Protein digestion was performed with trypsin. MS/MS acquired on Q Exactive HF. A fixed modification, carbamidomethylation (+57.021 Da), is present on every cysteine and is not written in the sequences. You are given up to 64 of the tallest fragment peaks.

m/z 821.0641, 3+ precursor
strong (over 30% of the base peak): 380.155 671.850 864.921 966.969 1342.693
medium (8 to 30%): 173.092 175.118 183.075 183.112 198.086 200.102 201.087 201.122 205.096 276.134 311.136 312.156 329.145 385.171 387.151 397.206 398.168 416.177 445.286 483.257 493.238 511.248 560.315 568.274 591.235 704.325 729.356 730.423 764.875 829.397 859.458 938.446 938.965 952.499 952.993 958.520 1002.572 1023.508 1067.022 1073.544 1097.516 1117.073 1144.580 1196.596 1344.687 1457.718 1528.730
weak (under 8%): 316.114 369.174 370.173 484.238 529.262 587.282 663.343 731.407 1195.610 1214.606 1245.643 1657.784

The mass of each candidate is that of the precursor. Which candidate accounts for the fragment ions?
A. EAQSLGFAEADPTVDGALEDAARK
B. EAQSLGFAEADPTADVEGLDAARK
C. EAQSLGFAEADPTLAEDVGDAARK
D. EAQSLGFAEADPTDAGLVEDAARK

EAQSLGFAEADPTADVEGLDAARK, candidate B.

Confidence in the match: 99%
Interpreted peaks:
173.092: a2
183.075: b2-H2O
183.112: internal SL-H2O
200.102: internal AQ
201.087: b2
201.122: internal SL
205.096: internal GF
276.134: internal GFA
311.136: b3-H2O
316.114: internal EAD
329.145: b3
385.171: internal ADPT
387.151: internal AEAD
398.168: b4-H2O
416.177: b4
445.286: y4
484.238: internal PTADV
511.248: b5-H2O
529.262: b5
560.315: y5
568.274: b6-H2O
663.343: y13-NH3++
671.850: y13++
729.356: y14++
730.423: y7
764.875: y15++
829.397: y16++
859.458: y8
864.921: y17++
938.446: y18++
958.520: y9
966.969: y19++
1023.508: y20++
1067.022: y21++
1073.544: y10
1144.580: y11
1245.643: y12
1342.693: y13
1457.718: y14
1528.730: y15
1657.784: y16